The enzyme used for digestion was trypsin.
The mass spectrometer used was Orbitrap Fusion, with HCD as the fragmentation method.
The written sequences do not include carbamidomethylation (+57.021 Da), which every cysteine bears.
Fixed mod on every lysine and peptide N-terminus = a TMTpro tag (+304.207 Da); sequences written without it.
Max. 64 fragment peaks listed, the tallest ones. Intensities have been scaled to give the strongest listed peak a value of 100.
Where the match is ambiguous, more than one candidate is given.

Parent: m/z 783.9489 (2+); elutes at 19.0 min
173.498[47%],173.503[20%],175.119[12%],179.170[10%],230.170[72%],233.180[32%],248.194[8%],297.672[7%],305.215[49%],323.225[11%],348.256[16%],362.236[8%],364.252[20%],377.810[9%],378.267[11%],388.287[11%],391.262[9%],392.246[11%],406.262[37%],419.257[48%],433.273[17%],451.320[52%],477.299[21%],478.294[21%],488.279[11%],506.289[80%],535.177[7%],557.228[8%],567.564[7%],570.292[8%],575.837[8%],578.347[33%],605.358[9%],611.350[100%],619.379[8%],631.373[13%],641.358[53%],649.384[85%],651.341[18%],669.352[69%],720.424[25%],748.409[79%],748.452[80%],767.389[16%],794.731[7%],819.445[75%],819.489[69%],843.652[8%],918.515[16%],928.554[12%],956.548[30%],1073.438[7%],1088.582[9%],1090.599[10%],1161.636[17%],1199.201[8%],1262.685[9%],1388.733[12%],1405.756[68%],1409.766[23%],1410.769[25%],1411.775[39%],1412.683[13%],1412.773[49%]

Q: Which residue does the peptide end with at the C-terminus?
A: The residue is lysine (K).

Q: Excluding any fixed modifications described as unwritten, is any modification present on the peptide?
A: No reportable modification.

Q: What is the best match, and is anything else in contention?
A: TATAVAHCK
Assignment confidence: confident, 99%

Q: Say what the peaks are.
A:
ion	m/z
whole tag	305.215
a1	378.267
b1	406.262
y1	451.320
b2	477.299
b3	578.347
y2	611.350
b4-H2O	631.373
b4	649.384
y3	748.409
b5	748.452
y4	819.445
b6	819.489
y5	918.515
a7	928.554
b7	956.548
y7	1090.599
y8	1161.636